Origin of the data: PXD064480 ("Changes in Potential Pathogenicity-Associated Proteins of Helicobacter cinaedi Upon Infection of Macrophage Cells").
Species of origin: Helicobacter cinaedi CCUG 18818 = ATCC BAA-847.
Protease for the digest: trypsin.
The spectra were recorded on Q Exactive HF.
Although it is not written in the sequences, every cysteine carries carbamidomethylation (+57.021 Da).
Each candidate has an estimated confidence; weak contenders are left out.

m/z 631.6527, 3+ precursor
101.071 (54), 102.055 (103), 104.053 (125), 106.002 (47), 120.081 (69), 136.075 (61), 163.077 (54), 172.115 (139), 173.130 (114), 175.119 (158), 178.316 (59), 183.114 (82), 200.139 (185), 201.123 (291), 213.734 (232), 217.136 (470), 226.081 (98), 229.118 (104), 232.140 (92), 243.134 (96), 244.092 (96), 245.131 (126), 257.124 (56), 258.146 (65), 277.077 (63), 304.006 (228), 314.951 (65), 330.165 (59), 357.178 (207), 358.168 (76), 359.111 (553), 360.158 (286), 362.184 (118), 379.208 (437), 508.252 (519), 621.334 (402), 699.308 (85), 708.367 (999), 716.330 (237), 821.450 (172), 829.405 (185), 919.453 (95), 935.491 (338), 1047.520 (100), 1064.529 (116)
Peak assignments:
175.12	y1
232.14	y2
379.21	y3
508.25	y4
621.33	y5
708.37	y6
821.45	y7
935.49	y8
1064.53	y9
245.13	b2
360.16	b3
716.33	b6
829.41	b7
362.18	y3-NH3
1047.52	y9-NH3
699.31	b6-NH3
217.14	a2
173.13	internal LS-CO
183.11	internal LS-H2O
201.12	internal LS
226.08	internal EN-H2O
229.12	internal LD
243.13	internal LE
244.09	internal EN
330.17	internal SLE
357.18	internal LEN
102.06	immonium E
104.05	immonium M
120.08	immonium F
Best match: MLDLENIENLSLEFGR
Estimated confidence: firm, 99%
Explained intensity: 76%
Backbone bonds with an ion: 12 of 15
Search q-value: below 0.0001
Protein: Acyl-CoA dehydrogenase (HCBAA847_0506, A0AAI8QGJ6)
Organism: Helicobacter cinaedi